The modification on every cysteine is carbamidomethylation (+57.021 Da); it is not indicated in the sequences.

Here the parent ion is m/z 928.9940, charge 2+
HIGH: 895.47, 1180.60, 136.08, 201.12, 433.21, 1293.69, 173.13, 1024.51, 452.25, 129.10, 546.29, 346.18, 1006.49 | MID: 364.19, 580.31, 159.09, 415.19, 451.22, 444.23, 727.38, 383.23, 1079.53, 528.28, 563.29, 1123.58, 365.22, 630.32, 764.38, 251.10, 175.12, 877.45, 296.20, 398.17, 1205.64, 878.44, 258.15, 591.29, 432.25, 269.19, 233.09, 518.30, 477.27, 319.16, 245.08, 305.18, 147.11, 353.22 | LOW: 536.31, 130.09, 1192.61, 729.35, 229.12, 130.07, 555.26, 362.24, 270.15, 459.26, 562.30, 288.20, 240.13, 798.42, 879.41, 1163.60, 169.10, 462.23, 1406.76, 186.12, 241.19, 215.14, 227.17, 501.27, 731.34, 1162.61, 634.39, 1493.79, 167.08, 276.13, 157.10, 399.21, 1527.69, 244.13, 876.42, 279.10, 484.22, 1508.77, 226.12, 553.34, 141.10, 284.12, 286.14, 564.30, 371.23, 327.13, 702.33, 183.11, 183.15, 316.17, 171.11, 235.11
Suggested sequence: SLYSILGVEPAFQFGTK (0.99)
Chemical formula: C88H133N19O25 | Error: +0.8 ppm | Bonds covered: 14 of 16 | Species: Dreissena polymorpha | Order taken from the database: S1-L2, G15-T16
Assignments: 129.10 is y1-H2O; 130.09 is y1-NH3; 136.08 is immonium Y; 141.10 is internal PA-CO; 147.11 is y1; 157.10 is internal GV; 169.10 is internal PA; 171.11 is internal LG; 173.13 is a2; 183.11 is b2-H2O; 201.12 is b2; 227.17 is internal IL; 229.12 is internal VE; 233.09 is internal YS-H2O; 251.10 is internal YS; 286.14 is internal GVE; 305.18 is y3; 316.17 is internal PAF; 346.18 is b3-H2O; 364.19 is b3; 371.23 is internal SILG; 433.21 is b4-H2O; 444.23 is internal PAFQ; 451.22 is b4; 452.25 is y4; 477.27 is internal LYSI; 536.31 is a5; 546.29 is b5-H2O; 562.30 is y10²⁺; 563.29 is y5-NH3; 564.30 is b5; 580.31 is y5; 591.29 is internal PAFQF; 727.38 is y6; 798.42 is y7; 877.45 is y8-H2O; 878.44 is y8-NH3; 895.47 is y8; 1024.51 is y9; 1123.58 is y10; 1180.60 is y11; 1293.69 is y12; 1406.76 is y13; 1493.79 is y14

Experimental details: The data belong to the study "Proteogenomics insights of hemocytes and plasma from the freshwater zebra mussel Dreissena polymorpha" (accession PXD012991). Taxon: Dreissena polymorpha. The peptides come from proteins digested with trypsin. The peptides were measured on Q Exactive.